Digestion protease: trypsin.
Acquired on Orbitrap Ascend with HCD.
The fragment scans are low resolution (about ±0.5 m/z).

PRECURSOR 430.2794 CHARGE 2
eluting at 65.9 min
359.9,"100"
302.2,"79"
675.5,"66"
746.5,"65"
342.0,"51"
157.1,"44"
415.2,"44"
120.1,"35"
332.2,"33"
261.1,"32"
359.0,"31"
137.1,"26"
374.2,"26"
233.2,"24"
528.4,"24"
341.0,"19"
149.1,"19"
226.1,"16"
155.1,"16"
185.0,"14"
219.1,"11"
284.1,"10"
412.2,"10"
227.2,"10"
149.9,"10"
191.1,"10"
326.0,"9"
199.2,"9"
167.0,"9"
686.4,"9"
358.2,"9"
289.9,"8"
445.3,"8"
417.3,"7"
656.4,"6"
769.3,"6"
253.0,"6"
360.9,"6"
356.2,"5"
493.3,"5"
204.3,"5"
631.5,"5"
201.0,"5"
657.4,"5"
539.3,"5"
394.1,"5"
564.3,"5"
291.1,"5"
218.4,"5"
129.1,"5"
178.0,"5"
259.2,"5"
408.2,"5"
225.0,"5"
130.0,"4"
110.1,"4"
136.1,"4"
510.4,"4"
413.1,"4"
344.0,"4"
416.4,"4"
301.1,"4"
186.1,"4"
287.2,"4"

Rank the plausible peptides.
LAFLLFK(+8.01) 99%

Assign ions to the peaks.
y1 (155.1), y2 (302.2), y3 (415.2), y4 (528.4), y5 (675.5), y6 (746.5), y6^2 (374.2), b2 (185.0), b3 (332.2), b4 (445.3), y1-H2O (137.1), y2-H2O (284.1), b2-H2O (167.0), a2 (157.1), a4 (417.3), imm(F) (120.1), y3 M+1 (416.4)

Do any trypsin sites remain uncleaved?
No, none.

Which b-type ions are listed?
b2, b3 and b4.

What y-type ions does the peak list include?
y1, y2, y3, y4, y5 and y6.